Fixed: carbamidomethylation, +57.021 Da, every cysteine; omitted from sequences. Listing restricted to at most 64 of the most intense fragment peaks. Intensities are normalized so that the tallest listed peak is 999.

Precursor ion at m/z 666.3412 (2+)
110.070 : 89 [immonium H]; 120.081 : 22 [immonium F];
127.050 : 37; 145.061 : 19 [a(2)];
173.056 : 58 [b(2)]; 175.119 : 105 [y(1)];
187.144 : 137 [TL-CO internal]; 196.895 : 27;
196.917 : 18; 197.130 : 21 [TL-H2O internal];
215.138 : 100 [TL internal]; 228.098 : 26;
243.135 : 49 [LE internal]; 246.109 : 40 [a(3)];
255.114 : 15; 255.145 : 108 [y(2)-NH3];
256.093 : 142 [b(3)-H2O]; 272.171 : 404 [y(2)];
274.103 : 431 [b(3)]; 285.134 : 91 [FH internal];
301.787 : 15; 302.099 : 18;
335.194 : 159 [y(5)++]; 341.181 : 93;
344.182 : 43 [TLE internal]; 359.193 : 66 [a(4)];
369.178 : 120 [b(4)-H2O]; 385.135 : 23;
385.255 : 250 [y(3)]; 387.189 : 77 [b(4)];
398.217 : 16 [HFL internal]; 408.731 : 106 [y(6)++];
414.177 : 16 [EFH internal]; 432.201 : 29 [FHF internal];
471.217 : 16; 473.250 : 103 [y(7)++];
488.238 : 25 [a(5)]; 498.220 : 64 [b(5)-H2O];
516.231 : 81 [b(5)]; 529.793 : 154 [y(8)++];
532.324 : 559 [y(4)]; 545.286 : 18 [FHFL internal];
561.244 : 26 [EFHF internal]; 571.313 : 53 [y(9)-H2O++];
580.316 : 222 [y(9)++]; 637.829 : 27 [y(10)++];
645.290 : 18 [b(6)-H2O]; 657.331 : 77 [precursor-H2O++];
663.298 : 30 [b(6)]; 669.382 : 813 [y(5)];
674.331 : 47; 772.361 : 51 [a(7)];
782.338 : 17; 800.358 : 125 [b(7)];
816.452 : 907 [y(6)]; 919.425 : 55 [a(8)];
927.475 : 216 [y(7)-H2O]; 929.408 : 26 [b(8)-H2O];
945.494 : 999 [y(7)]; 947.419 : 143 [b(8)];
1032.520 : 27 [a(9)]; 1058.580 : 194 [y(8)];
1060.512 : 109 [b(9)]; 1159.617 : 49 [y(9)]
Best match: GDTLEFHFLPR (99%)
Mods: none
Chemical formula: C62H90N16O17
Monoisotopic mass: 1330.6670 Da
Precursor mass error: +0.6 ppm
Share of listed intensity explained: 96%
Bond coverage: 10 of 10
Neutral mass: 1330.668 Da
Residues the ladder does not order: none

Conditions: Taxonomy: Sordaria macrospora. Sample conditions: strain: R19027 (wild type); genotype: wild type; genome: PRJNA391581; material: mycelium; time: 7 days; medium: BMM liquid medium; method: trypsin digestion, pH 8. Digestion was done with trypsin.